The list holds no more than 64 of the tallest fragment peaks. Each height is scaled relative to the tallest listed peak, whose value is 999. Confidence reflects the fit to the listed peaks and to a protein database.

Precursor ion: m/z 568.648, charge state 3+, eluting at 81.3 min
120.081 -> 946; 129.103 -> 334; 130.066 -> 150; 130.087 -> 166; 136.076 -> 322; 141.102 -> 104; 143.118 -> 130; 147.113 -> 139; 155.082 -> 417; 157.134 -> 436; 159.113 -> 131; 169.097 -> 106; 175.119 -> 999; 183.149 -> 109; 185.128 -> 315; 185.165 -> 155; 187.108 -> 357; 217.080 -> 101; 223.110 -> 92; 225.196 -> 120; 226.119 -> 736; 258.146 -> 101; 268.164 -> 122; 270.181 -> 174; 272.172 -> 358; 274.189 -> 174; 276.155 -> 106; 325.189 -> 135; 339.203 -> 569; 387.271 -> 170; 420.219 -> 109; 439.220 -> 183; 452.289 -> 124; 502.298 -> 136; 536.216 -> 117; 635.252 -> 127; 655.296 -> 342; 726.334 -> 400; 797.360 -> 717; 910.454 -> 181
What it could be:
1) VSVIGLPGALAASEYEK (50%)
2) VSVIGIPGALAASEYEK (50%)
Mass alone cannot separate the I and L versions.
Precursor neutral mass: 1702.922 Da
Matched peaks (best match): 129.103 -> y1-H2O | 130.087 -> y1-NH3 | 136.076 -> immonium Y | 147.113 -> y1 | 159.113 -> a2 | 169.097 -> b2-H2O | 187.108 -> b2 | 226.119 -> int PGA | 258.146 -> y2-H2O | 268.164 -> b3-H2O | 270.181 -> int VIG | 276.155 -> y2 | 325.189 -> int GLPG | 339.203 -> int LPGA | 439.220 -> y3 | 655.296 -> y5 | 726.334 -> y6 | 910.454 -> y8

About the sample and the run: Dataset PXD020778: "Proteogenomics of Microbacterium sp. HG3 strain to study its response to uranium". Species: Microbacterium sp. Experimental condition: strain: HG3. Enzyme used for proteolysis: trypsin. Which instrument? Q Exactive HF.